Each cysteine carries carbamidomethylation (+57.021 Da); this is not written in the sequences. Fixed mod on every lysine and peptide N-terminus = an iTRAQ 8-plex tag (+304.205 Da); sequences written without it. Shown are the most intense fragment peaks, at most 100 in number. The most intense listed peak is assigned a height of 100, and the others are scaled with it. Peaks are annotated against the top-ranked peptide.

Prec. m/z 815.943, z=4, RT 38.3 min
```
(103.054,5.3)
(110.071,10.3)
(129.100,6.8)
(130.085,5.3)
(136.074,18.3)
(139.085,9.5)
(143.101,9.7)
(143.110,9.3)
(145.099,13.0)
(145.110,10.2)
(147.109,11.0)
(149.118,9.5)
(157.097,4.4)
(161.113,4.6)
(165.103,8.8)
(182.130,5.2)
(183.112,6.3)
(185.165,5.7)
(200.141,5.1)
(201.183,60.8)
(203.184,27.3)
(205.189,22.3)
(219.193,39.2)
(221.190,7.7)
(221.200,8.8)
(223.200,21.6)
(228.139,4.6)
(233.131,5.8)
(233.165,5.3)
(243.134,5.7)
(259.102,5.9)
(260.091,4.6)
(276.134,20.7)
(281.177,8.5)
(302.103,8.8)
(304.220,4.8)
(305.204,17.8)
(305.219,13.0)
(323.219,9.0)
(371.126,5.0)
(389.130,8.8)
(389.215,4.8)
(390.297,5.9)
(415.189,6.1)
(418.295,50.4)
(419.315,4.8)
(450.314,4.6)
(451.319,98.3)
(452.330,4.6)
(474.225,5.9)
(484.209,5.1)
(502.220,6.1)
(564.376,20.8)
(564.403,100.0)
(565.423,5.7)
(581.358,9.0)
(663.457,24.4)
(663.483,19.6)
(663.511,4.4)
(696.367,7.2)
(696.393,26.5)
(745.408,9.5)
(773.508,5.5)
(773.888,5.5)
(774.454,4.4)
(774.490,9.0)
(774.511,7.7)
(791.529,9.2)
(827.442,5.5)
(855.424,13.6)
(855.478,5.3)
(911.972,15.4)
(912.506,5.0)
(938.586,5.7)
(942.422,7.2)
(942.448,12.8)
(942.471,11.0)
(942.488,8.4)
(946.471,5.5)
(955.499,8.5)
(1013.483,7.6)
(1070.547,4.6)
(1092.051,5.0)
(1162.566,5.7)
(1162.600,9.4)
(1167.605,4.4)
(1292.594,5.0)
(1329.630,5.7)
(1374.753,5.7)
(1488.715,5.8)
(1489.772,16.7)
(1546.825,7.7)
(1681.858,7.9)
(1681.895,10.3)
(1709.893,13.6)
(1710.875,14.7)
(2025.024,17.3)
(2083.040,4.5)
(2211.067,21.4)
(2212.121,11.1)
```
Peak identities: y1+ +K = 451.32; y2+ +L = 564.40; y3+ +V = 663.48; y4+ +Q = 791.53; y5+ +F = 938.59; b1+ +I = 418.30; b2+ +Y = 581.36; b3+ +D = 696.39; b4+ +M = 827.44; b5+ +D = 942.45; b6+ +K = 1374.75; b7+ +D = 1489.77; b7++ = 745.41; b8+ +G = 1546.83; b9+ +Y = 1709.89; b9++ = 855.42; b10++ +I = 911.97; b11++ +S = 955.50; y4-NH3+ = 774.51; b11-H2O++ = 946.47; a1+ = 390.30; internal SNG = 259.10; internal LFQ = 389.22; immonium Y = 136.07
Candidate peptides:
1. IYDMDKDGYISNGELFQVLK | 0.99
Elemental formula: C127[13C]21H234N33[15N]3O43S
Bond coverage: 16 of 19
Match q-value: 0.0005
Source protein: Protein phosphatase 3 regulatory subunit B, alpha (PPP3R1, A0ABI7YZ23)
Residues: 129-148
Species: Felis catus
Observed mass: 3259.743 Da
Order not fixed by the main ion series: N12-L15

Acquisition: Sample origin: Felis catus. Sample details: time: 7 days post-infection. Digestion enzyme: trypsin. Data acquired on TripleTOF 5600.